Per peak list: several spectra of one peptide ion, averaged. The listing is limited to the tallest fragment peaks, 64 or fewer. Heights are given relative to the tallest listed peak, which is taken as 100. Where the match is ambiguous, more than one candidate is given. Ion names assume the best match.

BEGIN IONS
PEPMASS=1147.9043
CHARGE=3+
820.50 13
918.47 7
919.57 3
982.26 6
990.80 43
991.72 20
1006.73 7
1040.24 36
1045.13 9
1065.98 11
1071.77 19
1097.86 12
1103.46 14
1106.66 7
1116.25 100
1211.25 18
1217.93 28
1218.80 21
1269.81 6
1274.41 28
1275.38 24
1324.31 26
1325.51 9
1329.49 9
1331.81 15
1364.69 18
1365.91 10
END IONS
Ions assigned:
ion	m/z
y7	918.47
y9	1103.46
b12	1364.69
y7-H3PO4	820.50
y22-H3PO4^2+	1274.41
y16^2+ or y17-H3PO4^2+	990.80
y21-H3PO4^2+ or b21-H2O^2+	1217.93
y7 isotope	919.57
Top hit: VLQNNDILLNNLPIDNYVLC[+57.0215]NAPS[+79.9663]NQHKK (60%)

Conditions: Material from Plasmodium falciparum was analysed. Fragmentation was done with CID. The fragment scans are low resolution (about ±0.5 m/z).